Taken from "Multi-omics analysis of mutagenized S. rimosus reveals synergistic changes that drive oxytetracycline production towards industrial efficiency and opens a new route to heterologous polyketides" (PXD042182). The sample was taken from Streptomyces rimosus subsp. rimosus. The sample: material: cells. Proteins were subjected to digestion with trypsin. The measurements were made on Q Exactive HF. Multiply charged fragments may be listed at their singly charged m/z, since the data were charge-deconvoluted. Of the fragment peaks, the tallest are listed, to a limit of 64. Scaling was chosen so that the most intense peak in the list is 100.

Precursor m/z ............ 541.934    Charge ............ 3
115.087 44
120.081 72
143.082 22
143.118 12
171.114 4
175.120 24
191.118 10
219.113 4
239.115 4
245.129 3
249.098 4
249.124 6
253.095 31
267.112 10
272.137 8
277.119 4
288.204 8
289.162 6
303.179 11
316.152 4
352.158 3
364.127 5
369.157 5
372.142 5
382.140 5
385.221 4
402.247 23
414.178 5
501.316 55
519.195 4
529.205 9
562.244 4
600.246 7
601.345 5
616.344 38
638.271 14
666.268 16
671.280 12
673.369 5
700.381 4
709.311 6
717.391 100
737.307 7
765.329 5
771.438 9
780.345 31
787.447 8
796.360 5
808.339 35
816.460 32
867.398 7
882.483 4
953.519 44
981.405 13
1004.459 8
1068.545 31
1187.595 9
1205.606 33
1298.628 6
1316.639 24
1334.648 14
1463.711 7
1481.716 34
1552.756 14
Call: AAFEHDHVTDVLNR (confident)
Molecular formula: C70H106N22O23
Calculated monoisotopic mass: 1622.7801 Da
Explained intensity: 81%
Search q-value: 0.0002
Source protein: Peptide chain release factor 1 (SRIMR7_36285, A0ABY3ZBE1)
Residues: 249-262
Taxon: Streptomyces rimosus
Fragment matches: y6 717.39, imm(F) 120.08, y4 501.32, y8 953.52, a2 115.09, y5 616.34, b7 808.34, y12 1481.72, y10 1205.61, y7 816.46, a7 780.35, HD internal 253.10, y9 1068.55, y1 175.12, y11-H2O 1316.64, y3 402.25, b2 143.08, y13 1552.76, y11 1334.65, b6 671.28, AF-CO internal 191.12, EH internal 267.11, FEHD internal 529.21, y10-H2O 1187.60, b3-H2O 272.14, y12-H2O 1463.71, y2 289.16, FE-CO internal 249.12, FEH internal 414.18, y3-NH3 385.22, VTD internal 316.15, EH-H2O internal 249.10, EHDH internal 519.20, AF internal 219.11, FE internal 277.12, b10++ 562.24, EH-CO internal 239.12